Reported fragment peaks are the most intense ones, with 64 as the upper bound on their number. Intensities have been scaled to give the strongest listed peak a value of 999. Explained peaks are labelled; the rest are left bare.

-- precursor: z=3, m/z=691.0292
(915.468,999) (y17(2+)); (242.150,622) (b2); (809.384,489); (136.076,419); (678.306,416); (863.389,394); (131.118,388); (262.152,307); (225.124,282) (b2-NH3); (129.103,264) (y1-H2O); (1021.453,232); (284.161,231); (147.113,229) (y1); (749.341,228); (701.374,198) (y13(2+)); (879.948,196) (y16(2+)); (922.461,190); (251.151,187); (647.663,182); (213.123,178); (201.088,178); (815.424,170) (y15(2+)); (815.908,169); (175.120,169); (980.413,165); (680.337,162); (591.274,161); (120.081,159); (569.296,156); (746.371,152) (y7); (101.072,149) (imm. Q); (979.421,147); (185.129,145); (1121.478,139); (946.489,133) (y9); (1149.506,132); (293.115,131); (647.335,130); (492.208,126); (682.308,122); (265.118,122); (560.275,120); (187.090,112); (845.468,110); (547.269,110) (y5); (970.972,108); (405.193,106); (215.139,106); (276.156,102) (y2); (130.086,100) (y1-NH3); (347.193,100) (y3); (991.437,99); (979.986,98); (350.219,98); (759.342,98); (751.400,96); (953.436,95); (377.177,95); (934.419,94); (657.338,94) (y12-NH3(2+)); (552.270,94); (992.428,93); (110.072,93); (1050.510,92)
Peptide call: LQAEEVAQQKSLAQAEAEK
Match probability: 0.99
Molecular formula: C87H147N25O33; Monoisotopic mass: 2070.0593 Da; Precursor mass error: +3.1 ppm; Cleavages seen: 10 of 18; Protein: Plectin (PLEC, Q15149); Protein positions: 1783-1801; Order not shown by the fragments: L1-Q2, E5-V6, A7-K10, S11-L12, A13-Q14, A15-E16

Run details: Material from Homo sapiens was analysed. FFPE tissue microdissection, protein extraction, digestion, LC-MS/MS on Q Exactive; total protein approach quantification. For digestion, trypsin was used. Ion dissociation was performed by HCD.